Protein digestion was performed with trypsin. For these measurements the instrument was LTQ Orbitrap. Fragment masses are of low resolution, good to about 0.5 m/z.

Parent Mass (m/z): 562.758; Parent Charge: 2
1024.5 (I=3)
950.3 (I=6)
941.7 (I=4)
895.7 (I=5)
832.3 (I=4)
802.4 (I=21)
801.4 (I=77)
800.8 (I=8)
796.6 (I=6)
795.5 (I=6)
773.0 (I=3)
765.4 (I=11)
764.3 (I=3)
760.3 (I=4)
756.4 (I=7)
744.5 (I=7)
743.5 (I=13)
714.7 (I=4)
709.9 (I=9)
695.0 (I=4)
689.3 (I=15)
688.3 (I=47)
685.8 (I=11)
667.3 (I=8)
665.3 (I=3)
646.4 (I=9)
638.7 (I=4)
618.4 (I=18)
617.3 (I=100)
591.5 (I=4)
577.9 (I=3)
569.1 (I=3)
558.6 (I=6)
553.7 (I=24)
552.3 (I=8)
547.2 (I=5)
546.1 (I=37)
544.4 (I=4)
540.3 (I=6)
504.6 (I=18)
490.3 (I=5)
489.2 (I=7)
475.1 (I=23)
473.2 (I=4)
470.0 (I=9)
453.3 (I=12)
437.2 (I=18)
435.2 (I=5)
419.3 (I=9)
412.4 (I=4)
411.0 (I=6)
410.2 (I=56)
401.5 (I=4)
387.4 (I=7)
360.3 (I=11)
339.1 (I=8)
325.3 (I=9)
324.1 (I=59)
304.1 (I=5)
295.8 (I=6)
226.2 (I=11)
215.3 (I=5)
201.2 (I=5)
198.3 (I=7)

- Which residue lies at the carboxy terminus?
  Arginine (R)

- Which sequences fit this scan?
    S[Phospho]GVLAAADGAGR: confident

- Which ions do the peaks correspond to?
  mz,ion
226.2,b3-H3PO4
324.1,b3
339.1,b4-H3PO4
360.3,y4
410.2,b5-H3PO4
411.0,b5-H3PO4 13C
419.3,b4-H2O
437.2,b4
475.1,y5
546.1,y6
547.2,y6 13C
552.3,b7-H3PO4
553.7,precursor-H2O^2
617.3,y7
618.4,y7 13C
667.3,b8-H3PO4
688.3,y8
689.3,y8 13C
765.4,b8
795.5,b10-H3PO4
801.4,y9
802.4,y9 13C
950.3,b11

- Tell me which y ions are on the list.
  y4, y5, y6, y7, y8 and y9.

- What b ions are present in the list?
  b3, b4, b8 and b11.

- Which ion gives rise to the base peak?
  The annotation at m/z 617.3 is y7, which stands for the last 7 residues (AADGAGR), charge 1+.